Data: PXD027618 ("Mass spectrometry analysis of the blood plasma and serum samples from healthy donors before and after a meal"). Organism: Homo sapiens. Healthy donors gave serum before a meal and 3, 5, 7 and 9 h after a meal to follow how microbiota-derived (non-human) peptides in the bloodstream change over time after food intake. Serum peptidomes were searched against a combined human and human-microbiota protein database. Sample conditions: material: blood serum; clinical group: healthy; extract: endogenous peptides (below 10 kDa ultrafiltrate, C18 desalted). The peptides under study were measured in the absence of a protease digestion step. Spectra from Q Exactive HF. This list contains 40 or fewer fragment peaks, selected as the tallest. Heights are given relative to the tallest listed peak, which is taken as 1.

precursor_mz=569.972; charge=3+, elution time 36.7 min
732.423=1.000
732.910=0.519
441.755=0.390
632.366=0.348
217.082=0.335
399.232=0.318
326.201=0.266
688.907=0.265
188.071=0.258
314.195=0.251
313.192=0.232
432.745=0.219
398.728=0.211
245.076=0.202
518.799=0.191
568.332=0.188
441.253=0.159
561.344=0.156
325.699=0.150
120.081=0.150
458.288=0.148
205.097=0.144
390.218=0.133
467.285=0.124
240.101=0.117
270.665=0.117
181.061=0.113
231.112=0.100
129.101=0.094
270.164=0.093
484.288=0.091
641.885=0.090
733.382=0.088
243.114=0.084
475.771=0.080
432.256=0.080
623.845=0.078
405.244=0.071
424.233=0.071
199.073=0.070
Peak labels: 518.799 y_8(2+), 568.332 y_9(2+), 632.366 y_10(2+), 688.907 y_11(2+), 732.423 y_12(2+), 245.076 b_2, 623.845 y_10-NH3(2+), 217.082 a_2
Top candidate: DESLQVAERLTRKY
Probability correct: 0.90
Alternative assignments: nothing close
Monoisotopic mass: 1706.8951 Da
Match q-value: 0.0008
Protein: Clusterin (CLU, P10909)
Position in protein: 328-341
Neutral mass: 1706.894 Da
Order not shown by the fragments: D1-E2, A7-Y14